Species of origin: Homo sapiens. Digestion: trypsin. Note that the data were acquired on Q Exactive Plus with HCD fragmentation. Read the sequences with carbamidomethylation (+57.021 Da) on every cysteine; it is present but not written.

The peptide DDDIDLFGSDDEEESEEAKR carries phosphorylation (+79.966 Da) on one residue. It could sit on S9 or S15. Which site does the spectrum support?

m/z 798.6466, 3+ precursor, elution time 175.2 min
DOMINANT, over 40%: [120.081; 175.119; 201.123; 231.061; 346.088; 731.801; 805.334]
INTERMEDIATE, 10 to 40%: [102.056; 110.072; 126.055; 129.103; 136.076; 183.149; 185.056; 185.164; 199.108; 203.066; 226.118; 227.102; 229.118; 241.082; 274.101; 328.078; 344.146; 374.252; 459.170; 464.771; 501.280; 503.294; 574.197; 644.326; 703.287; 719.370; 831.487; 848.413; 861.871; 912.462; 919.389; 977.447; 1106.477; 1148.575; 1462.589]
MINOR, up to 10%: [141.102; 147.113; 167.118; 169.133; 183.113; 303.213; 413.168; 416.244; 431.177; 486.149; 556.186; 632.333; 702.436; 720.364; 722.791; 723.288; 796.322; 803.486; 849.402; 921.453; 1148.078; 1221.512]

The modification is located at S9, i.e. DDDIDLFGS[Phospho]DDEEESEEAKR. What is seen for y6 at 719.370, y7 at 848.413 and y8 at 977.447 fits S9 and does not fit S15.

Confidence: high, 99%
Peak assignments: 346.088 = b3 | 231.061 = b2 | 731.801 = y13-H3PO4^2+ | 805.334 = y14-H3PO4^2+ | 201.123 = internal-DI-CO | 120.081 = imm. F | 175.119 = y1 | 719.370 = y6 | 229.118 = internal-DI | 203.066 = a2 | 102.056 = imm. E | 848.413 = y7 | 703.287 = y12-H3PO4^2+ | 977.447 = y8 | 344.146 = internal-DDI | 919.389 = y16-H3PO4^2+ | 503.294 = y4 | 1462.589 = y13-H3PO4 | 328.078 = b3-H2O | 459.170 = b4 | 574.197 = b5 | 374.252 = y3 | 861.871 = y15-H3PO4^2+ | 1106.477 = y9 | 303.213 = y2 | 632.333 = y5 | 1221.512 = y10 | 431.177 = a4 | 556.186 = b5-H2O